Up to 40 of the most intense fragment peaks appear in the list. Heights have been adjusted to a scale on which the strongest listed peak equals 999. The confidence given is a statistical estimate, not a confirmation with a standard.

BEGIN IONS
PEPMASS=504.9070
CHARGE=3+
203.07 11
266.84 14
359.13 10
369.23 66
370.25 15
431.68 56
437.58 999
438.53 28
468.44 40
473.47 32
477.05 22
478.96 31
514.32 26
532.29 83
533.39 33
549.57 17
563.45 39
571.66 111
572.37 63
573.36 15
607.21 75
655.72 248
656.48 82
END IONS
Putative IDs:
1. DSPAN[Deamidated]ASHSLYPPR | 0.95
PTMs: deamidation on N5
Calculated mass: 1511.7005 Da
Error: -0.9 ppm
Matched intensity: 79%
Bond coverage: 6 of 13
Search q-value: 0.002
Observed mass: 1511.699 Da
Marked peaks: 203.07 -> b2, 369.23 -> y3, 370.25 -> y3 M+1, 437.58 -> y12+++, 478.96 -> y8++, 532.29 -> y4, 533.39 -> y4 M+1, 571.66 -> y10++, 607.21 -> y11++, 655.72 -> y12++

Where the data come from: Sample origin: Arabidopsis thaliana. Digestion protease: trypsin. Note that the instrument was LTQ Orbitrap Velos. MS2 resolution: low (0.5 m/z tolerance).